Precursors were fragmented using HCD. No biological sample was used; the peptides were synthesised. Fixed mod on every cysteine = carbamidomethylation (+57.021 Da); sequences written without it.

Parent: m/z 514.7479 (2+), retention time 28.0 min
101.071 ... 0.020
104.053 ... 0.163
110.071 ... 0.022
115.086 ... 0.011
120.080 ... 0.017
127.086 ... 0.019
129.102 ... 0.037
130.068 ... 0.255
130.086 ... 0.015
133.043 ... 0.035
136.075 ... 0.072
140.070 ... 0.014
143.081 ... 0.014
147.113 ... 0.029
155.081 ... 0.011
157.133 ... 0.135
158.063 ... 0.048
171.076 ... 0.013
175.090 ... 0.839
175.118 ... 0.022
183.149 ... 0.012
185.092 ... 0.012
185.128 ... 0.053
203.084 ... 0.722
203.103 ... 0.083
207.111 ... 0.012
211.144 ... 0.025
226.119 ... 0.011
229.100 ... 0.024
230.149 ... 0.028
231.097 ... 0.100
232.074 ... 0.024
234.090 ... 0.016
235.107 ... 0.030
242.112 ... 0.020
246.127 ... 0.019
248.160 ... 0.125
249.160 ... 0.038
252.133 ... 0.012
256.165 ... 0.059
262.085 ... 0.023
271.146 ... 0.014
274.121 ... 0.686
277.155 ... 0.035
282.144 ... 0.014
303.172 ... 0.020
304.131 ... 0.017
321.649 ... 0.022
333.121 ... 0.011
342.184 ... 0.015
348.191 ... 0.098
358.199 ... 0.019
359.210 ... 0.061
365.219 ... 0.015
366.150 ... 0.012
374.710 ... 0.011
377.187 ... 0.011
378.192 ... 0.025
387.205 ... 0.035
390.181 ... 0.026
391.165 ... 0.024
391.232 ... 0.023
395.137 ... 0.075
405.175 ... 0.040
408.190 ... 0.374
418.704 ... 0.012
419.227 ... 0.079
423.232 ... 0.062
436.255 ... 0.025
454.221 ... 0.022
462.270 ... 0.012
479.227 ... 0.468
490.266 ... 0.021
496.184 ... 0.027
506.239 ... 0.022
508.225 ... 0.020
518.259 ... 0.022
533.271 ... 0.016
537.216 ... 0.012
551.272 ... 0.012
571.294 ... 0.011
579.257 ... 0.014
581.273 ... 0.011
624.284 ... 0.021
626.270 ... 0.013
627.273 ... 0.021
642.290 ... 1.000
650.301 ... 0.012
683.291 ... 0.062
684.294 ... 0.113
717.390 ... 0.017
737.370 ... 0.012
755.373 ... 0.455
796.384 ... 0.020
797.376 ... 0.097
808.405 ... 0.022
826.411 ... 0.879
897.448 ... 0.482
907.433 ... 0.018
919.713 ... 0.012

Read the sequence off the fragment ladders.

A precursor at m/z 514.7479 with charge 2+ means a neutral mass of 1027.481 Da.

The y ions, taken from the C-terminus, build up from water plus a proton (19.018):
y1 147.113: +128.095 = K
y2 248.160: +101.047 = T
y3 408.190: +160.030 = C(+57.02)
y4 479.227: +71.037 = A
y5 642.290: +163.063 = Y
y6 755.373: +113.083 = L/I
y7 826.411: +71.038 = A
y8 897.448: +71.037 = A
MH+ exceeds the last y ion by 131.04, corresponding to M

Beginning at a proton (1.007), read the b ions from the N-terminus:
b2 203.084: +202.077 = maybe A + M, or D + S, or T + T; order not shown
b3 274.121: +71.037 = A
b4 387.205: +113.084 = L/I

Spectrum assigned to MAALYACTK (calc. 1027.483 Da). Caveat: nothing in these steps tells L from I.

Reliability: firm
Explained peaks:
642.290: y5
826.411: y7
175.090: a2
203.084: b2
274.121: b3
897.448: y8
479.227: y4
755.373: y6
408.190: y3
104.053: imm. M
157.133: int AL-CO
248.160: y2
348.191: int ALY
419.227: int AALY
395.137: int YAC
136.075: imm. Y
359.210: a4
256.165: int AAL
185.128: int AL
249.160: int LY-CO
129.102: y1-H2O
133.043: imm. C(cam)
277.155: int LY
387.205: b4
235.107: int YA
147.113: y1
230.149: y2-H2O
496.184: int YACT
390.181: y3-H2O
378.192: y6 2+
232.074: int AC
391.165: y3-NH3
262.085: int CT
321.649: y5 2+
808.405: y7-H2O
506.239: p-NH3 2+
624.284: y5-H2O
508.225: int LYAC
246.127: a3
234.090: int CT-CO
130.086: y1-NH3
143.081: int AA
737.370: y6-H2O
207.111: int YA-CO
333.121: int ACT
115.086: int AA-CO